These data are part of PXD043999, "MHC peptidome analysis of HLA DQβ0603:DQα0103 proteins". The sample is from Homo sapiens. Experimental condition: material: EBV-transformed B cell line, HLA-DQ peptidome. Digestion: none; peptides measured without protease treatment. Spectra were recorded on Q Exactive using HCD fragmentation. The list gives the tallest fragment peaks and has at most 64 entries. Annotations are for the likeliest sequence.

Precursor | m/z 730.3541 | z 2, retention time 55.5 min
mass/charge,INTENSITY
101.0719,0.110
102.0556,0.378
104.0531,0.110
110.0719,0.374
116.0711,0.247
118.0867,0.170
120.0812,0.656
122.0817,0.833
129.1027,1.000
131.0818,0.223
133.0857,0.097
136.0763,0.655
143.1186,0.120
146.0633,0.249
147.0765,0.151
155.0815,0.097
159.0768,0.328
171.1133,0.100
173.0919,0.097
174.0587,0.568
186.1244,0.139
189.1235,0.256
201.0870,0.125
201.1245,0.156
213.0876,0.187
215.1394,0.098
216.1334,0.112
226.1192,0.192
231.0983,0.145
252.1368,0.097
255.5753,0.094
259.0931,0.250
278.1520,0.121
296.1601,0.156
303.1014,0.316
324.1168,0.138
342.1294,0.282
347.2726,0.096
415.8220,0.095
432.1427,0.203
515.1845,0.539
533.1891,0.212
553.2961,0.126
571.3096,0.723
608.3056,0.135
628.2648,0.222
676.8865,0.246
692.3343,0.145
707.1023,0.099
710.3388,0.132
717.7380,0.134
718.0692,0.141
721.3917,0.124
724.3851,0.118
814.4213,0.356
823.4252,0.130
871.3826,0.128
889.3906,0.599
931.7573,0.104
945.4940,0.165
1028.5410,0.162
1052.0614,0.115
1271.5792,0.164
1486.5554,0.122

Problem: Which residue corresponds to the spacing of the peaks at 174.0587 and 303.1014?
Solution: The peaks are 129.0427 apart, matching glutamate (E) with residue mass 129.0426.

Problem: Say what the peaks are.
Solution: y1 118.0867; y2 189.1235; y6 571.3096; y8 814.4213; b1 174.0587; b2 303.1014; b3 432.1427; b4 533.1891; b7 889.3906; b11 1271.5792; y2-18 171.1133; y6-18 553.2961; b4-18 515.1845; b5-18 628.2648; b7-18 871.3826; a1 146.0633; internal PPT-18 278.1520; internal PPT 296.1601; imm(E) 102.0556; imm(M) 104.0531

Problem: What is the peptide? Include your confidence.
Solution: [Acetyl]-MEETIKDPPTSAV (prob. 0.99)

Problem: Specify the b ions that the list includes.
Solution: b1, b2, b3, b4, b7 and b11.